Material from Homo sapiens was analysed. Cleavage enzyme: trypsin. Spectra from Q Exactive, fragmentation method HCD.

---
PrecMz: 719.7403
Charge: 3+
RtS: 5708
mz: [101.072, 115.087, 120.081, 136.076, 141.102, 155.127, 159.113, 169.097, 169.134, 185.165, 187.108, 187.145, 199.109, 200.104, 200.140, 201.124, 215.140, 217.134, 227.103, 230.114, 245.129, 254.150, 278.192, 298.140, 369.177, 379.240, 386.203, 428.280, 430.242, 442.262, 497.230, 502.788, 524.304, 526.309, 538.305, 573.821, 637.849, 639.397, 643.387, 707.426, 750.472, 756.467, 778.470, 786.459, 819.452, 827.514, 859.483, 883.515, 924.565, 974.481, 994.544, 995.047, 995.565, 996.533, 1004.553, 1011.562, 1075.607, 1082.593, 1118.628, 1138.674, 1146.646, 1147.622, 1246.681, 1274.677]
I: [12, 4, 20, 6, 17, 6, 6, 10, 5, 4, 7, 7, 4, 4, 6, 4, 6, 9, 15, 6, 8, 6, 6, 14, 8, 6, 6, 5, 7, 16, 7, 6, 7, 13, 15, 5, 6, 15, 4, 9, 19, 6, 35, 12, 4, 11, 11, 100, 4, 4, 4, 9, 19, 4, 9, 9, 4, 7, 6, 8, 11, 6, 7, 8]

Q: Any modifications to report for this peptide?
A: Yes, it is modified: a heavy SILAC label on R4 and a heavy SILAC label on R20.

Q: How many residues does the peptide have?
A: Number of residues: 20.

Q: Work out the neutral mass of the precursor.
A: Applying (m/z − 1.00728) × 3 yields 2156.199 Da.

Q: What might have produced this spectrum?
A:
1. APPR[Label:13C(6)]PGPVPEAAQPFLFTPR[Label:13C(6)]: confident, 99%

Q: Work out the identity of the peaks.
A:
278.19 y2
379.24 y3
526.31 y4
639.40 y5
786.46 y6
883.52 y7
442.26 y7(2+)
1011.56 y8
1082.59 y9
995.05 y18(2+)
169.10 b2
778.47 b8
1004.55 b10
502.79 b10(2+)
1075.61 b11
538.31 b11(2+)
1146.65 b12
573.82 b12(2+)
1274.68 b13
637.85 b13(2+)
994.54 y8-17
141.10 a2
750.47 a8
199.11 TP internal
200.10 AQ internal
217.13 PF-28 internal
227.10 PE internal
245.13 PF internal
254.15 GPV internal
298.14 PEA internal
369.18 PEAA internal
101.07 immonium Q
120.08 immonium F

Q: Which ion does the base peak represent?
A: m/z 883.515 is due to y7, that is, the last 7 residues (PFLFTPR), charge 1+.

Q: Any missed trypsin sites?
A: Missed sites: 0.